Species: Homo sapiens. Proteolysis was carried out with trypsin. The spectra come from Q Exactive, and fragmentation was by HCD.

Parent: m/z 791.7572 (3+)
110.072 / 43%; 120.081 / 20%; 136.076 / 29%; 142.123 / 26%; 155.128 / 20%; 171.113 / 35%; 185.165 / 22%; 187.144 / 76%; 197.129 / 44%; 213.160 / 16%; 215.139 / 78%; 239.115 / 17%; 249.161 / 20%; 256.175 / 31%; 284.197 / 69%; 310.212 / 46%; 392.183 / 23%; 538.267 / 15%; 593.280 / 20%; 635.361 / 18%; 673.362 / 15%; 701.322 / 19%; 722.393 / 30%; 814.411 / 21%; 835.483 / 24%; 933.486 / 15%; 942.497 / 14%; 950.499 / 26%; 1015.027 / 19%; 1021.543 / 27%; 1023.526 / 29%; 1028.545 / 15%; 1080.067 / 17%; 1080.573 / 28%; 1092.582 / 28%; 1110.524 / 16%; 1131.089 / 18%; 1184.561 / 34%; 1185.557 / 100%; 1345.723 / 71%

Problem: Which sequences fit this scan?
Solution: LTLYDIAHTPGVAADLSHIETK(+8.01) (confident)

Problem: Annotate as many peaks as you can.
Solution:
  110.072 imm. H
  136.076 imm. Y
  155.128 y1
  171.113 internal VA
  187.144 a2
  197.129 b2-H2O
  215.139 b2
  239.115 internal HT
  256.175 y2
  310.212 b3-H2O
  392.183 internal LYD
  635.361 y5
  673.362 y13++
  722.393 y6
  835.483 y7
  933.486 y8-NH3
  950.499 y8
  1021.543 y9
  1023.526 y19++
  1028.545 b9
  1080.067 y20++
  1080.573 y20++ M+1
  1092.582 y10
  1345.723 y13

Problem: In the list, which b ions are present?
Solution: b2 and b9.

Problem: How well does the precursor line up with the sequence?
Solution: Error +1.3 ppm vs. calculated m/z 791.7562.